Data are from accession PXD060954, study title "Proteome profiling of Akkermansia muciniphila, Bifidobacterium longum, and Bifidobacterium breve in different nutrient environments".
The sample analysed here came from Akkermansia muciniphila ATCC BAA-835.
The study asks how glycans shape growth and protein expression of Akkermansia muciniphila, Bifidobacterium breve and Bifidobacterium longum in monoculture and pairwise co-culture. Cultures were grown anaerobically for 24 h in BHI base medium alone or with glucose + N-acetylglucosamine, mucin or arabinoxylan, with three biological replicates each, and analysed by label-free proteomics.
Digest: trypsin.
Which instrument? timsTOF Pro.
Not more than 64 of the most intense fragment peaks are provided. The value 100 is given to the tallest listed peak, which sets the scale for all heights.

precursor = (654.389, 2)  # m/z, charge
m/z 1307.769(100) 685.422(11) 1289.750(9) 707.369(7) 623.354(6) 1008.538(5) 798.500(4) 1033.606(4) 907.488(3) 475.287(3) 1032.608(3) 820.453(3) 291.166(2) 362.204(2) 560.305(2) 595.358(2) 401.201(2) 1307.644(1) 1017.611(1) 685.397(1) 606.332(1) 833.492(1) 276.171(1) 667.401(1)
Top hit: KFSFLPIIASGK
Confidence in the match: 99%
Mods: none
Formula: C64H102N14O15
Monoisotopic mass: 1306.7649 Da
Explained intensity: 78%
Backbone bonds with an ion: 6 of 11
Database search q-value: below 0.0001
Protein match: Xaa-Pro aminopeptidase (Amuc_1106, B2UR47)
Location: 227-238
Taxon: Akkermansia muciniphila
Neutral mass: 1306.763 Da
Stretches of unproven order: K1-F2, S3-F4, P6-I7, S10-K12
Explained peaks:
291.166 y3
362.204 y4
475.287 y5
685.422 y7
798.500 y8
1032.608 y10
276.171 b2
623.354 b5
833.492 b7
1017.611 b9
606.332 b5-NH3
595.358 a5
1307.769 parent